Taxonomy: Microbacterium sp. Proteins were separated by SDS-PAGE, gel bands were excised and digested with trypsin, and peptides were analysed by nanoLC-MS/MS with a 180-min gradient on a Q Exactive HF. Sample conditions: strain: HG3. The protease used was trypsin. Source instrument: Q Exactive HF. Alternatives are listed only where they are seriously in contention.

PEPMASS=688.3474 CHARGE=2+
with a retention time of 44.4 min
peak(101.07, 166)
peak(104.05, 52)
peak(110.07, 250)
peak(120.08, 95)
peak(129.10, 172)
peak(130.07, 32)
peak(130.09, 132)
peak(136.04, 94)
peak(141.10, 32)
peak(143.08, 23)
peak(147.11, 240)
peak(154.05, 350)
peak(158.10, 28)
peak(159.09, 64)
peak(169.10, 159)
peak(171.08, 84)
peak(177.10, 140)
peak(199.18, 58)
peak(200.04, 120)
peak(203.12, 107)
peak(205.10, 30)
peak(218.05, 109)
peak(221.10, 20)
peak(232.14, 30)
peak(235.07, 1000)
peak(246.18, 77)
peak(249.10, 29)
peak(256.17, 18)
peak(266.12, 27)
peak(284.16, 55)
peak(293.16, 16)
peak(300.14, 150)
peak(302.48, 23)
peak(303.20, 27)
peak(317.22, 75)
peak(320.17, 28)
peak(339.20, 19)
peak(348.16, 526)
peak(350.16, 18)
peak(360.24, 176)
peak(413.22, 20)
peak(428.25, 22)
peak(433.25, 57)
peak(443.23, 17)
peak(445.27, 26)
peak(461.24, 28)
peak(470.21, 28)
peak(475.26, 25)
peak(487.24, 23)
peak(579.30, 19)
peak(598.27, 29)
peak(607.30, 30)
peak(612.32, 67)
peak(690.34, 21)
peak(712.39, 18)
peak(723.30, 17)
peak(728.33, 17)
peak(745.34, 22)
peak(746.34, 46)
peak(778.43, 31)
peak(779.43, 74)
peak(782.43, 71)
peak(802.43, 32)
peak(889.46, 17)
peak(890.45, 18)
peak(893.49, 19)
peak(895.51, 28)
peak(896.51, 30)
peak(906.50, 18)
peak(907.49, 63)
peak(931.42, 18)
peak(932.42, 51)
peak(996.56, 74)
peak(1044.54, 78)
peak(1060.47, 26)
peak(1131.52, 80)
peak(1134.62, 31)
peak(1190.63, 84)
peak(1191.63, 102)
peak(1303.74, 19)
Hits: {"GFQHQFWQAVK": "99%"}
Mods: none; Formula: C66H90N18O15; Calculated monoisotopic mass: 1374.6833 Da; Precursor mass error: -2.2 ppm; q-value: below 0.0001; Neutral mass: 1374.680 Da
What each peak is:
| m/z | ion |
|---|---|
| 101.07 | immonium Q |
| 110.07 | immonium H |
| 120.08 | immonium F |
| 129.10 | y1-H2O |
| 130.09 | y1-NH3 |
| 147.11 | y1 |
| 159.09 | immonium W |
| 177.10 | a2 |
| 205.10 | b2 |
| 246.18 | y2 |
| 317.22 | y3 |
| 428.25 | y4-NH3 |
| 445.27 | y4 |
| 470.21 | b4 |
| 598.27 | b5 |
| 745.34 | b6 |
| 778.43 | y6 |
| 889.46 | y7-NH3 |
| 931.42 | b7 |
Further peaks fit a co-eluting peptide: SM[Oxidation]IIPAMLGHTIAVHDGRK/3 at m/z 688.37, with b2 235.07, b3 348.16, y3 360.24, b4 461.24, y4 475.26, y5 612.32, y7 782.43, y8 895.51, y9 996.56, y11 1190.63